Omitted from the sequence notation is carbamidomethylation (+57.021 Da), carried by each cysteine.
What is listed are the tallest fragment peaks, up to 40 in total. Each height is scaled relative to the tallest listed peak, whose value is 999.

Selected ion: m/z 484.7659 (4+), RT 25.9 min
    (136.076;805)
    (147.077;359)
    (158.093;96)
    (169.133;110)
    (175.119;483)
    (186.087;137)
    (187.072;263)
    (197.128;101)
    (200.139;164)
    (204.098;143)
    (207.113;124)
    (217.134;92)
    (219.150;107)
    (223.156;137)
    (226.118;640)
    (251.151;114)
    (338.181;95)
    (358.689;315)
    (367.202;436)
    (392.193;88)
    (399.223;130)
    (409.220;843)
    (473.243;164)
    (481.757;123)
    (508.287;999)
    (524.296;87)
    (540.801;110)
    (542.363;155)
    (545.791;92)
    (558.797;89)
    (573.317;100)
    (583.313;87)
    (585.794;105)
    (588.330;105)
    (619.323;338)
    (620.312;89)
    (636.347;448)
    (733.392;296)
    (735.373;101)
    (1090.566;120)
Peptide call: RTYKVEANIGAPQVAYR (90%)
PTMs: none
Molecular formula: C86H138N26O25
Monoisotopic mass: 1935.0326 Da
Peak assignments:
| m/z | ion |
|---|---|
| 136.08 | Imm-Y |
| 158.09 | y1-NH3+ |
| 175.12 | y1+ |
| 186.09 | int AN |
| 226.12 | int PQ |
| 338.18 | y2+ |
| 358.69 | y6-NH3++ |
| 367.20 | y6++ |
| 392.19 | y3-NH3+ |
| 409.22 | y3+ |
| 473.24 | b8-NH3++ |
| 481.76 | b8++ |
| 508.29 | y4+ |
| 619.32 | y5-NH3+ |
| 636.35 | y5+ |
| 733.39 | y6+ |

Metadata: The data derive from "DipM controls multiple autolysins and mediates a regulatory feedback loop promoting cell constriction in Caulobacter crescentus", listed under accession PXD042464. The specimen is from Caulobacter vibrioides. Conditions of this sample: strain: NA1000 derivative; material: cells; extract: anti-FLAG co-immunoprecipitation after formaldehyde crosslinking. The peptides result from digestion with trypsin. Recorded with HCD fragmentation (instrument: Q Exactive Plus).